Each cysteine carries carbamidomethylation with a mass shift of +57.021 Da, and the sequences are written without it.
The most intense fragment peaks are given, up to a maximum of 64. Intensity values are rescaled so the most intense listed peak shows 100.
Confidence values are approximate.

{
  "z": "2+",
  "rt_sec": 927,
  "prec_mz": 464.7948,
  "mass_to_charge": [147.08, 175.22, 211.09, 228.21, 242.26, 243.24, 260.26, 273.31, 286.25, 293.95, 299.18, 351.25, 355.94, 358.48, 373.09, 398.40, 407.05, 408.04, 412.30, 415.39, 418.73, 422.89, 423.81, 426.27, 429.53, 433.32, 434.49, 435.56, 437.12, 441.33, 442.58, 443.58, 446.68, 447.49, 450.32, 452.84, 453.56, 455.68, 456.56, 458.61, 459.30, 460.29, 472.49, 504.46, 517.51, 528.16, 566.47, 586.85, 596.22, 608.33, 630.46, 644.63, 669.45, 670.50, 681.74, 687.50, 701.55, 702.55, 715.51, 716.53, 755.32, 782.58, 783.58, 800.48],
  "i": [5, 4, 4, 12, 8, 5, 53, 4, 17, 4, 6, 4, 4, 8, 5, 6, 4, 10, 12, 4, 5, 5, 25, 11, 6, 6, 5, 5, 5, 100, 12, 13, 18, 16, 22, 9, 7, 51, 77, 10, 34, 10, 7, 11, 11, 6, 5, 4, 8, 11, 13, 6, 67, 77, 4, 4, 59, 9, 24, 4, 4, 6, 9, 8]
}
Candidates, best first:
1. NLQTVILK (toss-up)
2. KGILQELK (long shot)
More than one peptide fits the precursor and some of the fragments.
Observed mass: 927.575 Da
Ions assigned for the first candidate: y1 (147.08), b2-17 (211.09), b2 (228.21), y2-18 (242.26), y2 (260.26), y7^2+ (408.04), precursor-18^2+ (455.68), y4 (472.49), b6 (669.45), y6 (701.55), y6 isotope (702.55), b7 (782.58)

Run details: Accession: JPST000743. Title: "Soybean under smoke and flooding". Conditions of this sample: organism: Glycine max. The proteins were cleaved with trypsin. Recorded on LTQ Orbitrap. Low-resolution MS/MS; allow 0.5 m/z on fragment masses.